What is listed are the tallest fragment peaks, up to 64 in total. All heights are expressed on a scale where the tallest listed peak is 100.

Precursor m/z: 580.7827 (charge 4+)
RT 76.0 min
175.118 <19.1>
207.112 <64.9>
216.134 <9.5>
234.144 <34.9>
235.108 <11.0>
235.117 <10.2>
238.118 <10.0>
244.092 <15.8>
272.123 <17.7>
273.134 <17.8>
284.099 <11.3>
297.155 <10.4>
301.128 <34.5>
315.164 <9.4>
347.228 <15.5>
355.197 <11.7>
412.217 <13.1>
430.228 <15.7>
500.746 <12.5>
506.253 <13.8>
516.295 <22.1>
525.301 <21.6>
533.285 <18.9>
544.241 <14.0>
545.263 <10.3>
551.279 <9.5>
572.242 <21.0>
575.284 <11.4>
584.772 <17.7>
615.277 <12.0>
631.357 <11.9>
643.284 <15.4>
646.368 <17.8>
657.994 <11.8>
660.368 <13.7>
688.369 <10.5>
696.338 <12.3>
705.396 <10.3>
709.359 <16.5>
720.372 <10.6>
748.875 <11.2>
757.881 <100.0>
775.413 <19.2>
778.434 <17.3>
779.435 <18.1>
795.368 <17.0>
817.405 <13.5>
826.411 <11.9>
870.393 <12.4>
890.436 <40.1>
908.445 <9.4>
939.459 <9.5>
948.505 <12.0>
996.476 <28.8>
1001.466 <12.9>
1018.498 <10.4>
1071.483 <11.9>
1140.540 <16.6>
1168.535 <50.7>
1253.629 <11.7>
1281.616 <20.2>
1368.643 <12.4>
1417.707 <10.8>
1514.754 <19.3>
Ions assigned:
757.88: y14++
207.11: a2+
234.14: y2+
1514.75: y14+
272.12: int DGV
709.36: y13++
244.09: int ADG
347.23: y3+
817.41: y7-NH3+
696.34: b19+++
826.41: y15++
748.88: y14-H2O++
235.11: b2+
1417.71: y13+
216.13: y2-H2O+
551.28: y15+++
Candidate: YADGVYHPSGADRPNPFELSK
Confidence: probable
Molecular formula: C104H150N28O33 | Calculated mass: 2319.0920 Da | Mass error: +4.2 ppm | Intensity explained: 33%

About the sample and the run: The material is from Mytilus edulis. For digestion, trypsin was used. Acquisition instrument: Q Exactive.